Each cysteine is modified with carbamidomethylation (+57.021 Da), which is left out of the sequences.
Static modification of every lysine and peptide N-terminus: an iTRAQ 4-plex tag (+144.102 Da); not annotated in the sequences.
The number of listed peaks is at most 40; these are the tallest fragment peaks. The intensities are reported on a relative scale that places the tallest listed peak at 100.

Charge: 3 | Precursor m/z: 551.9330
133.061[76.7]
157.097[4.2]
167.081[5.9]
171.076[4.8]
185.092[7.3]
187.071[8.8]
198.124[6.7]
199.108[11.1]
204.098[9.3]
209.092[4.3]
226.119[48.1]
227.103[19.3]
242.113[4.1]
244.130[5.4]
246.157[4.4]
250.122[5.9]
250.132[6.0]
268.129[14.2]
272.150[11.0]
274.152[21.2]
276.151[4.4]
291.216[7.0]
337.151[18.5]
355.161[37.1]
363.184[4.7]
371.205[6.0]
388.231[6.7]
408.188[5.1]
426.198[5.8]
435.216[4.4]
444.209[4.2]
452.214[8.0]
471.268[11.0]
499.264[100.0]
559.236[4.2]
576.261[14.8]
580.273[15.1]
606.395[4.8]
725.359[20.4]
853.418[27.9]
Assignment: EPQPEQPQPSTSAN
Posterior probability: 0.99
Calculated mass: 1652.7764 Da | Error: +0.5 ppm | Matched intensity: 84% | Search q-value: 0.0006 | Protein match: ATP-dependent RNA helicase DDX24 (DDX24, Q9GZR7) | Taxon: Homo sapiens
Assignments:
133.061[76.7] "y1"
157.097[4.2] "int PS-CO"
167.081[5.9] "int PS-H2O"
171.076[4.8] "?"
185.092[7.3] "int PS"
187.071[8.8] "y2-NH3"
198.124[6.7] "int PQ-CO"
199.108[11.1] "int PE-CO"
204.098[9.3] "y2"
209.092[4.3] "int PE-H2O"
226.119[48.1] "int PQ"
227.103[19.3] "int PE"
242.113[4.1] "?"
244.130[5.4] "?"
246.157[4.4] "a1"
250.122[5.9] "?"
250.132[6.0] "?"
268.129[14.2] "?"
272.150[11.0] "?"
274.152[21.2] "b1"
276.151[4.4] "?"
291.216[7.0] "?"
337.151[18.5] "int QPE-H2O"
355.161[37.1] "int QPE"
363.184[4.7] "?"
371.205[6.0] "b2"
388.231[6.7] "?"
408.188[5.1] "?"
426.198[5.8] "?"
435.216[4.4] "?"
444.209[4.2] "int PSTSA"
452.214[8.0] "int PQPE"
471.268[11.0] "a3"
499.264[100.0] "b3"
559.236[4.2] "y6-NH3"
576.261[14.8] "y6"
580.273[15.1] "int PQPEQ"
606.395[4.8] "?"
725.359[20.4] "b5"
853.418[27.9] "b6"

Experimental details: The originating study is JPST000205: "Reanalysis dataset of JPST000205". The sample was prepared from Homo sapiens. iTRAQ 4-plex labelled peptides from HCT116 clones, SCX fractionation, reversed-phase LC-MS/MS on LTQ Orbitrap Velos with HCD (and CID) fragmentation. Sample conditions: strain: HCT116; material: cells; health: colorectal cancer; itraq mix: metastatic clone (116, 117) vs non-metastatic parent clone (114, 115). Digestion was done with trypsin. Spectra were acquired on LTQ Orbitrap Velos.